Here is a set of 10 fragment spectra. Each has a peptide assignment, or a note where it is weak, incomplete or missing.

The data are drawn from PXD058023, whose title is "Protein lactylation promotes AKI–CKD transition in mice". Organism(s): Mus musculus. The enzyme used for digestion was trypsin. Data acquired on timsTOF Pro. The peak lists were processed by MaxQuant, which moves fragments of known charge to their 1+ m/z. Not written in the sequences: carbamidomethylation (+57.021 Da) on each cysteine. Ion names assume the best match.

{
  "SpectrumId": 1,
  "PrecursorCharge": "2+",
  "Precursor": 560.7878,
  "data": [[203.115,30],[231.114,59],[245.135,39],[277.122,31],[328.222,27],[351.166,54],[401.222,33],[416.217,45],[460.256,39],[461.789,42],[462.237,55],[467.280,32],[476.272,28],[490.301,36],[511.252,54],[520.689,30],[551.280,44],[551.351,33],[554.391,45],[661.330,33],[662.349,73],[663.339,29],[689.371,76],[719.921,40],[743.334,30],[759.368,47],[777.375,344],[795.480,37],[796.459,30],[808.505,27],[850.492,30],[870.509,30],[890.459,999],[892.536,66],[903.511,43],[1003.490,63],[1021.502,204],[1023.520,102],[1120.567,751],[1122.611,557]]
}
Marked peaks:
462.237  y3
662.349  y4
777.375  y5
890.459  y6
1021.502  y7
511.252  y7^2
231.114  b2
759.368  y5-H2O
1003.490  y7-H2O
1120.567  prec
Possible sequences:
1) VMLDK(+72.02)WEK, probability 75%
2) something unlisted, probability 25%

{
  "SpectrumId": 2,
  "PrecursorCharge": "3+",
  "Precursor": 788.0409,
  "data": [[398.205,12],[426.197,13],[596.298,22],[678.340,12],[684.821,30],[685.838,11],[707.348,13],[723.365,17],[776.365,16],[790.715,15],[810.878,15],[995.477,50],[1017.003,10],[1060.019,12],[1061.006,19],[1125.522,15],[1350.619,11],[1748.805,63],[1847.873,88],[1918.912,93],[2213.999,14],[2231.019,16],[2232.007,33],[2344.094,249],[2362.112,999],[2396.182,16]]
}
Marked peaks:
810.878  y13^2
1748.805  y14
1847.873  y15
1918.912  y16
1060.019  y18^2
426.197  b4-H2O
2362.112  prec
Possible sequences:
1) ENSIAVQK(+86.04)AADHYSEQMAQR, probability 30%
2) something unlisted, probability 70%

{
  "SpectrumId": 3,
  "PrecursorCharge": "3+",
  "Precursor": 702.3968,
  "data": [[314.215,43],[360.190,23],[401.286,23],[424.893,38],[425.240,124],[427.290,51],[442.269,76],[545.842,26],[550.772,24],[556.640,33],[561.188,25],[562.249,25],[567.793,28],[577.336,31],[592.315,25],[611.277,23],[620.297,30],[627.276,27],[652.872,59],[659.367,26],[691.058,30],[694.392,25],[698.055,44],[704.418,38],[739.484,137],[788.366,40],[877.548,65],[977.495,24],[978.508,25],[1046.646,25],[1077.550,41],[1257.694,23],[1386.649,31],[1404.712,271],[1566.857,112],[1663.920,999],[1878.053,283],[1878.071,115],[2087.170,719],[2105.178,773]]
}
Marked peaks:
401.286  y3
739.484  y6
1046.646  y9
652.872  y11^2
1566.857  y13
1663.920  y14
1878.053  y15
442.269  b3
425.240  b3-NH3
2105.178  prec
360.190  internal-PYV
Possible sequences:
1) QVK(+86.04)PYVEEGLHPQIIIR, probability 40%
2) something unlisted, probability 60%

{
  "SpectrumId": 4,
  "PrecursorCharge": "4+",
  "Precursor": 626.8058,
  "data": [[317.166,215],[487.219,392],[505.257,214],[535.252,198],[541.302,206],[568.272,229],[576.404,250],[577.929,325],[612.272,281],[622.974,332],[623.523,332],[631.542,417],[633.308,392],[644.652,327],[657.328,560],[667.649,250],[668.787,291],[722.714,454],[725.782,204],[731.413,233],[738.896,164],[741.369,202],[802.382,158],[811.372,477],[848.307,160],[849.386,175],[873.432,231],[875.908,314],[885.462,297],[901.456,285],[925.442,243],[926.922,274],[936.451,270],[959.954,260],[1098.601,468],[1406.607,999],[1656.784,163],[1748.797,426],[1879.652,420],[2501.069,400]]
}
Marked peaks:
505.257  y4
633.308  y5
317.166  y5^2
849.386  y7
1406.607  y12
1748.797  y14
959.954  y16^2
487.219  b4
657.328  b6
1098.601  b9
936.451  b16^2
Possible sequences:
1) RENSVAVQK(+86.04)AADHYSEQMAQR, probability 40%
2) something unlisted, probability 60%

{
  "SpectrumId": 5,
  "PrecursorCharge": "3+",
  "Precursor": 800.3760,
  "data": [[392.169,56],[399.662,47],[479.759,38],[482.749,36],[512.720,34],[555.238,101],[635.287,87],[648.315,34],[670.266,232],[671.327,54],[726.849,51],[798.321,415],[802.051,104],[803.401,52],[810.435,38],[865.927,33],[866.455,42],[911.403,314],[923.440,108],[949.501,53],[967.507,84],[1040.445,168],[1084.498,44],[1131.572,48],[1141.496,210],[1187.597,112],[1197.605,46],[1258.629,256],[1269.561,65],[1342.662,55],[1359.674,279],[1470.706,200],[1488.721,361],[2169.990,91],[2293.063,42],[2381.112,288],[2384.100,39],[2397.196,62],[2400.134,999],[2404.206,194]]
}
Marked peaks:
392.169  y3
555.238  y4
670.266  y5
798.321  y6
399.662  y6^2
911.403  y7
1040.445  y8
1141.496  y9
1269.561  y11
635.287  y11^2
967.507  b8
1187.597  b10
1258.629  b11
1359.674  b12
1488.721  b13
1084.498  b18^2
949.501  b8-H2O
1342.662  b12-NH3
671.327  b12-H2O^2
1470.706  b13-H2O
Possible sequences:
1) CLHK(+86.04)LASAYGATELQDYCGR, probability 90%
Mods: hydroxyisobutyrylation on K4
Precursor mass error: +0.7 ppm
Matched intensity: 57%
Bonds covered: 11 of 19
Species: Mus musculus
Order not shown by the fragments: C1-A8, G19-R20

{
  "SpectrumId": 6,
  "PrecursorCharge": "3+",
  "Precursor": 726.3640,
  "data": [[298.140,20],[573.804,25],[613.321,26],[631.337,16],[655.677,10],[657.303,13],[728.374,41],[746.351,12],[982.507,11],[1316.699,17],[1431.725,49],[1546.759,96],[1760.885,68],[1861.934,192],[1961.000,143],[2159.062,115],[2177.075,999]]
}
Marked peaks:
573.804  y10^2
1316.699  y12
1431.725  y13
1546.759  y14
1760.885  y15
1861.934  y16
1961.000  y17
746.351  b6
298.140  b3-H2O
613.321  b5-H2O
2177.075  prec
Possible sequences:
1) DTVTK(+86.04)DN(+0.98)GIRPSSLEQMAK, probability 40%
2) something unlisted, probability 60%

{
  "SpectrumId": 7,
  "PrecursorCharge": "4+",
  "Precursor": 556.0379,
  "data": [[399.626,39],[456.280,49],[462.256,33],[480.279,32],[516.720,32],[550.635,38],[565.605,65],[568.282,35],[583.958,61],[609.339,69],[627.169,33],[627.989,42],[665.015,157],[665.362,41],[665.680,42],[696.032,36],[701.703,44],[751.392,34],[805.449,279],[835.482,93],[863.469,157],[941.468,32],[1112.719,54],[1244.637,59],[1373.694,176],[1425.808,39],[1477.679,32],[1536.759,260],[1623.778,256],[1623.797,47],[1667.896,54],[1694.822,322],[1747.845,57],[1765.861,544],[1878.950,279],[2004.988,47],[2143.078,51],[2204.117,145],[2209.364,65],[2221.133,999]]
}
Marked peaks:
1244.637  y9
1373.694  y10
1536.759  y11
1623.778  y12
1694.822  y13
565.605  y13^3
1765.861  y14
1878.950  y15
456.280  b4
1747.845  y14-H2O
2221.133  prec
Possible sequences:
1) TQILAASYELHK(+86.04)FYHDAK, probability 20%
2) TQILAASYELHKFYHDAK(+86.04), probability 10%
3) something unlisted, probability 70%

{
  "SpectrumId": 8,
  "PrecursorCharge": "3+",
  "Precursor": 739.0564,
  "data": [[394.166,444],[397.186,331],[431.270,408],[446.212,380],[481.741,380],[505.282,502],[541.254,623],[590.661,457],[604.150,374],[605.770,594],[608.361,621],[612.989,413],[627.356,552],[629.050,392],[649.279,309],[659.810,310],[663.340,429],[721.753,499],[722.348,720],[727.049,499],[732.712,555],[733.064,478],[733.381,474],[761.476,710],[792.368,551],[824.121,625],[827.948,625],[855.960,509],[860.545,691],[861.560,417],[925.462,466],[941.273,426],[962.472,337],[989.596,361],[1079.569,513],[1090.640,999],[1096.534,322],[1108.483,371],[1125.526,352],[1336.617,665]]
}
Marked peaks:
761.476  y6
860.545  y7
989.596  y8
1090.640  y9
627.356  y10^2
649.279  b6
1336.617  b12-H2O
925.462  b16-H2O^2
732.712  prec-H2O^3
Possible sequences:
1) ELGEYGLQAYTEVK(+86.04)TVTVK picked at isotope +1, probability 20%
2) ELGEYGLQAYTEVKTVTVK(+86.04) picked at isotope +1, probability 15%
3) something unlisted, probability 65%

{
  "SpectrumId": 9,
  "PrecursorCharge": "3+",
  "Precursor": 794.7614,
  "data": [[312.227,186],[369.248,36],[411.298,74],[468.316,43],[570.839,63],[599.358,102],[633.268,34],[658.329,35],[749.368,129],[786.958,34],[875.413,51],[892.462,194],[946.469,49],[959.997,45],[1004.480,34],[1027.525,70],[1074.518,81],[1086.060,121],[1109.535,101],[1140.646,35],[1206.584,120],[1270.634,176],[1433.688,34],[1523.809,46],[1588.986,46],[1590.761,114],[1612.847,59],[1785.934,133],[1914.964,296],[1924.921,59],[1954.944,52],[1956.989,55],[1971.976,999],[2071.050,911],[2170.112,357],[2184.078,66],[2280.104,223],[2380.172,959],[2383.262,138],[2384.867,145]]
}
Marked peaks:
1612.847  y15
892.462  y17^2
1914.964  y18
1971.976  y19
2071.050  y20
2170.112  y21
312.227  b3
411.298  b4
468.316  b5
599.358  b6
1954.944  y19-NH3
1027.525  y20-NH3^2
369.248  internal-LVVG
Possible sequences:
1) VLVVGMGNSGTDIAVEASHLAK(+86.04)K, probability 30%
2) VLVVGMGNSGTDIAVEASHLAKK(+86.04), probability 5%
3) something unlisted, probability 65%

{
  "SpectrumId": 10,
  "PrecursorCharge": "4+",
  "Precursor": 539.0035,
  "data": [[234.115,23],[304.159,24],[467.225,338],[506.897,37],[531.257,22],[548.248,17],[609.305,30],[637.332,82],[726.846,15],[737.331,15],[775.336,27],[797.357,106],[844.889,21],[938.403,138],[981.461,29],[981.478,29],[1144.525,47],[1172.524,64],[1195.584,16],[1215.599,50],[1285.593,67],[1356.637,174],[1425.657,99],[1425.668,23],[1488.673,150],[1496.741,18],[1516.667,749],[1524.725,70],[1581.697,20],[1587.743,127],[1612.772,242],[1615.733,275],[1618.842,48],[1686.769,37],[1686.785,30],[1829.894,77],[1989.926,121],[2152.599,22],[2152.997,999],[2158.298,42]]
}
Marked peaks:
304.159  y2
467.225  y3
234.115  y3^2
637.332  y5
797.357  y6
981.478  y8
1215.599  y10
1829.894  y14
1989.926  y15
938.403  b6
1172.524  b8
1285.593  b9
1356.637  b10
1516.667  b11
1615.733  b12
1686.769  b13
1144.525  a8
1488.673  a11
1587.743  a12
2152.997  prec
Possible sequences:
1) YCEK(+86.04)RDPHLACVAYER, probability 80%
2) something unlisted, probability 20%